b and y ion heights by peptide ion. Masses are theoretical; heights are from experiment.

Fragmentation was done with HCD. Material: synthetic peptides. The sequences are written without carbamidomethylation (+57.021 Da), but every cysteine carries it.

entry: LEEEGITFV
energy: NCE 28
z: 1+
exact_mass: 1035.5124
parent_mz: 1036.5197
Mz: [243.134, 265.155, 366.202, 372.177, 501.219, 536.308, 558.241, 665.350, 671.325, 772.372, 919.441]
ab: [44, 14, 15, 40, 25, 8, 100, 8, 54, 46, 20]
annotation: ["b2", "y2", "y3", "b3", "b4", "y5", "b5", "y6", "b6", "b7", "b8"]

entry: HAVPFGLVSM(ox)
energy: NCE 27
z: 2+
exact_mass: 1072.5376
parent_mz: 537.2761
Mz: [166.053, 209.103, 253.085, 308.172, 352.154, 361.703, 411.237, 454.753, 552.293, 609.314, 722.398, 766.380, 821.467, 908.499]
ab: [35, 7, 100, 19, 14, 4, 2, 3, 3, 11, 45, 5, 51, 10]
annotation: ["y1", "b2", "y2", "b3", "y3", "b7++", "b8++", "b9++", "b5", "b6", "b7", "y7", "b8", "b9"]

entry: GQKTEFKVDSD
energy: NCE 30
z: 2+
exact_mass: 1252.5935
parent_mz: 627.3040
Mz: [134.045, 186.087, 221.077, 314.182, 336.104, 415.230, 517.269, 534.764, 544.273, 560.785, 563.267, 710.336, 819.436, 839.378, 918.504, 940.426, 1068.521]
ab: [9, 64, 31, 13, 18, 12, 43, 89, 11, 21, 29, 41, 16, 45, 24, 100, 47]
annotation: ["y1", "b2", "y2", "b3", "y3", "b4", "b9++", "y9++", "b5", "b10++", "y5", "y6", "b7", "y7", "b8", "y8", "y9"]

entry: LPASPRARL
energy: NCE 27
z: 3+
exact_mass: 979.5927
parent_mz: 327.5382
Mz: [306.701, 350.217, 369.213, 385.735, 425.256, 434.262]
ab: [1, 5, 2, 32, 1, 100]
annotation: ["y5++", "y6++", "b4", "y7++", "b8++", "y8++"]

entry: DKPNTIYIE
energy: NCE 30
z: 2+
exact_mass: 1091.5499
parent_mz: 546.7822
Mz: [148.060, 244.129, 261.145, 278.640, 335.182, 416.714, 424.208, 455.225, 537.292, 556.273, 669.357, 832.420, 849.435, 945.504]
ab: [100, 6, 60, 1, 11, 4, 7, 2, 1, 17, 50, 72, 5, 15]
annotation: ["y1", "b2", "y2", "b5++", "b6++", "b7++", "y3", "b4", "y4", "b5", "b6", "b7", "y7", "b8"]

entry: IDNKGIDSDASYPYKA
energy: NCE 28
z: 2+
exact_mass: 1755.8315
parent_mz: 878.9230
Mz: [218.150, 229.118, 343.161, 381.213, 471.256, 478.266, 528.278, 640.294, 641.362, 688.820, 707.846, 728.361, 756.389, 764.868, 770.352, 799.398, 822.381, 834.399, 843.421, 914.425, 958.448, 1001.457, 1029.485, 1116.484, 1229.568, 1279.580, 1286.590, 1376.633, 1414.685, 1539.696]
ab: [37, 12, 13, 6, 13, 100, 15, 1, 25, 2, 14, 9, 22, 60, 2, 16, 19, 7, 9, 5, 10, 19, 6, 37, 10, 32, 60, 2, 4, 7]
annotation: ["y2", "b2", "b3", "y3", "b4", "y4", "b5", "b12++", "b6", "b13++", "y13++", "y6", "b7", "y14++", "b14++", "y7", "y15++", "b15++", "b8", "y8", "b9", "y9", "b10", "y10", "y11", "b12", "y12", "b13", "y13", "b14"]